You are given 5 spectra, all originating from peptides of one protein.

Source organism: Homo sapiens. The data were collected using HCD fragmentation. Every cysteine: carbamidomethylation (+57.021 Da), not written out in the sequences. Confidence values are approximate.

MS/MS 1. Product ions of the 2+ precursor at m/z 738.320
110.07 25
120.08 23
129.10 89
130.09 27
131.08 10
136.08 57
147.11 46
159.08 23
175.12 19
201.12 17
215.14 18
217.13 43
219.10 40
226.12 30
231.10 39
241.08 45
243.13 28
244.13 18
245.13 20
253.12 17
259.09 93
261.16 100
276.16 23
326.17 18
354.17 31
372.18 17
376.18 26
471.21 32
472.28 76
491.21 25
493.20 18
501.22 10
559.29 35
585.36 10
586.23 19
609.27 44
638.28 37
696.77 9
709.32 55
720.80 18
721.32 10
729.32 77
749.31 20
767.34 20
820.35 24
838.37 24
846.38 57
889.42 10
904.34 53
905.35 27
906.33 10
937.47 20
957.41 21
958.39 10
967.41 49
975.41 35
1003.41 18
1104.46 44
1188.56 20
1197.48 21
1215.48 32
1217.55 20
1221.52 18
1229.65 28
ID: EEIEEHAFDDNK
Match confidence: 0.99
Ion assignments: Imm-H at 110.07, Imm-F at 120.08, y_1-H2O at 129.10, y_1-NH3 at 130.09, y_1 at 147.11, int EI-CO at 215.14, a_2 at 231.10, b_2-H2O at 241.08, int EI at 243.13, y_2-NH3 at 244.13, b_2 at 259.09, y_2 at 261.16, b_3-H2O at 354.17, b_3 at 372.18, y_3 at 376.18, y_4 at 491.21, b_4 at 501.22, y_10^2+ at 609.27, y_5 at 638.28, y_6 at 709.32, p-H2O^2+ at 729.32, b_6-H2O at 749.31, b_7-H2O at 820.35, b_7 at 838.37, y_7 at 846.38, y_8-H2O at 957.41, y_8-NH3 at 958.39, b_8-H2O at 967.41, y_8 at 975.41, y_9 at 1104.46, b_10-H2O at 1197.48, b_10 at 1215.48, y_10 at 1217.55

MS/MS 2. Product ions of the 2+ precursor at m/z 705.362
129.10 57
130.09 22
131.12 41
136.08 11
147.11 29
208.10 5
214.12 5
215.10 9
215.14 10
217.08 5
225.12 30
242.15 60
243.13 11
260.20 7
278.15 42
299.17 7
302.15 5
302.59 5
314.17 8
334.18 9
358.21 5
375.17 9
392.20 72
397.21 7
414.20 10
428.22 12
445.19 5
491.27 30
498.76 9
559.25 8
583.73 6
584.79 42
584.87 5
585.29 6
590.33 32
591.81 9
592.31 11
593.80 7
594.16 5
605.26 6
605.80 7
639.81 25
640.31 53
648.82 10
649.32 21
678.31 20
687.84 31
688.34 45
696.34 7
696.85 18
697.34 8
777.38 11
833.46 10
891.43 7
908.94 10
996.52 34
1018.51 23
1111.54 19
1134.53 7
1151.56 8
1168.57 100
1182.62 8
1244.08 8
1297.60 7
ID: LQGDYKDVVNMK
Match confidence: 0.99
Ion assignments: y_1-H2O at 129.10, y_1-NH3 at 130.09, Imm-Y at 136.08, y_1 at 147.11, int VN at 214.12, int DV at 215.10, b_2-NH3 at 225.12, b_2 at 242.15, y_2 at 278.15, b_3 at 299.17, int DVV at 314.17, y_3-NH3 at 375.17, y_3 at 392.20, b_4 at 414.20, int DVVN at 428.22, y_4 at 491.27, y_8^2+ at 498.76, b_5-H2O at 559.25, y_10^2+ at 584.79, y_5 at 590.33, y_11-H2O^2+ at 639.81, y_11-NH3^2+ at 640.31, y_11^2+ at 648.82, p-NH3^2+ at 696.85, y_7 at 833.46, y_8 at 996.52, b_9 at 1018.51, y_9 at 1111.54, y_10 at 1168.57

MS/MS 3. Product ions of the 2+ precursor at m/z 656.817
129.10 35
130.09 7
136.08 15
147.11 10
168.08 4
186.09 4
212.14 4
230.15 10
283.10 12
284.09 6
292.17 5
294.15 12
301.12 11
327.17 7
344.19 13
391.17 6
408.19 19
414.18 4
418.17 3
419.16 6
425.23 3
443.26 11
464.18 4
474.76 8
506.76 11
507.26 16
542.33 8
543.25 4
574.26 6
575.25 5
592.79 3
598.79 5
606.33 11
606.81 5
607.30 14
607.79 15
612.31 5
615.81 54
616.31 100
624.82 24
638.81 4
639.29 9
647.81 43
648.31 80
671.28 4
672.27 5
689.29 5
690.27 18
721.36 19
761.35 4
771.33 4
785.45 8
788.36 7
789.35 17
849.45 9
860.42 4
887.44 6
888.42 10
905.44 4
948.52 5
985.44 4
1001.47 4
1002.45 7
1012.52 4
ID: QGDYKDVVNM(+15.99)K
Match confidence: 0.99
Ion assignments: y_1-H2O at 129.10, y_1-NH3 at 130.09, Imm-Y at 136.08, y_1 at 147.11, b_2-H2O at 168.08, b_2 at 186.09, y_2-CH4SO at 230.15, b_3-H2O at 283.10, b_3-NH3 at 284.09, int YK at 292.17, y_2 at 294.15, b_3 at 301.12, y_3-CH4SO at 344.19, y_3-NH3 at 391.17, y_3 at 408.19, y_7^2+ at 425.23, y_4-CH4SO at 443.26, b_4 at 464.18, y_8-CH4SO^2+ at 474.76, y_8^2+ at 506.76, y_4 at 507.26, y_5-CH4SO at 542.33, b_5-H2O at 574.26, b_5-NH3 at 575.25, y_10^2+ at 592.79, y_5 at 606.33, p-CH4SO^2+ at 624.82, p-H2O^2+ at 647.81, p-NH3^2+ at 648.31, b_6-H2O at 689.29, b_6-NH3 at 690.27, y_6 at 721.36, y_7-CH4SO at 785.45, b_7-H2O at 788.36, b_7-NH3 at 789.35, y_7 at 849.45, b_8-NH3 at 888.42, b_8 at 905.44, y_8-CH4SO at 948.52, b_9-H2O at 1001.47, b_9-NH3 at 1002.45, y_8 at 1012.52

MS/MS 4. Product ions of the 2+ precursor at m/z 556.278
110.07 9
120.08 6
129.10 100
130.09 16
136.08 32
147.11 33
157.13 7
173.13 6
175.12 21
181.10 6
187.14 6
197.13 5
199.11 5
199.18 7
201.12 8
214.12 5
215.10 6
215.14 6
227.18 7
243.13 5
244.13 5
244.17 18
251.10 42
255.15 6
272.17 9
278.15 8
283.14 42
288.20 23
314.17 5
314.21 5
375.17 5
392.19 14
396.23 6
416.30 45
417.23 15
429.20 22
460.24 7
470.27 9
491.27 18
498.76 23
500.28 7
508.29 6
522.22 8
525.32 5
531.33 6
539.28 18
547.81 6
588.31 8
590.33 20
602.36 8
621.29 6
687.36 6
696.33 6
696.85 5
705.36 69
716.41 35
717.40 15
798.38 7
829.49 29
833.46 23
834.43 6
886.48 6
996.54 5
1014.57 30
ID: DYKDVVNMK
Match confidence: 0.99
Ion assignments: y_1-H2O at 129.10, y_1-NH3 at 130.09, Imm-Y at 136.08, y_1 at 147.11, a_2 at 251.10, y_2 at 278.15, int DVV at 314.17, y_3-NH3 at 375.17, y_3 at 392.19, y_7^2+ at 417.23, y_4 at 491.27, y_8^2+ at 498.76, b_4 at 522.22, y_5 at 590.33, b_5 at 621.29, y_6 at 705.36, y_7 at 833.46

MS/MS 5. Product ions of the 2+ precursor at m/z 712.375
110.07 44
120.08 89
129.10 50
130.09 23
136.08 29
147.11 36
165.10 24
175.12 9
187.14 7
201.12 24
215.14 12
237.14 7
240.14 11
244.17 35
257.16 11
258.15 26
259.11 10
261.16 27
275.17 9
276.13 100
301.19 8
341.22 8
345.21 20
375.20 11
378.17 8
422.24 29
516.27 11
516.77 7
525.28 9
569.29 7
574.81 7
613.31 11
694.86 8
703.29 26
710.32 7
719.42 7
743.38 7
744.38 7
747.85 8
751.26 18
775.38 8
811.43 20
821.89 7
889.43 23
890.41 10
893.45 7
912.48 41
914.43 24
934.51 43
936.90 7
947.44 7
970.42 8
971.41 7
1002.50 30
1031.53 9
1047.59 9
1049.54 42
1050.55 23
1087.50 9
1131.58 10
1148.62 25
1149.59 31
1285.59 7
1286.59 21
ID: FQVHTFEIFQK
Match confidence: 0.99
Ion assignments: Imm-H at 110.07, Imm-F at 120.08, y_1-H2O at 129.10, y_1-NH3 at 130.09, y_1 at 147.11, int VH at 237.14, y_2-H2O at 257.16, y_2-NH3 at 258.15, b_2-NH3 at 259.11, y_2 at 275.17, b_2 at 276.13, b_3 at 375.20, int TFE at 378.17, y_3 at 422.24, y_8-H2O^2+ at 516.27, y_8-NH3^2+ at 516.77, y_8^2+ at 525.28, y_9^2+ at 574.81, b_5 at 613.31, y_6 at 811.43, b_7 at 889.43, y_7 at 912.48, b_8 at 1002.50, y_8-H2O at 1031.53, y_8 at 1049.54, b_9-H2O at 1131.58, y_9 at 1148.62, b_9 at 1149.59

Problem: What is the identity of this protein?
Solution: Transmembrane and coiled-coil domain-containing protein 3 (TMCO3, Q6UWJ1).

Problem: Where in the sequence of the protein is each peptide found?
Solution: FQVHTFEIFQK (91-101), LQGDYKDVVNMK (121-132), QGDYKDVVNMK (122-132), DYKDVVNMK (124-132), EEIEEHAFDDNK (196-207).

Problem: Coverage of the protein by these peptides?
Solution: Out of 677 residues, 35; that is 5%.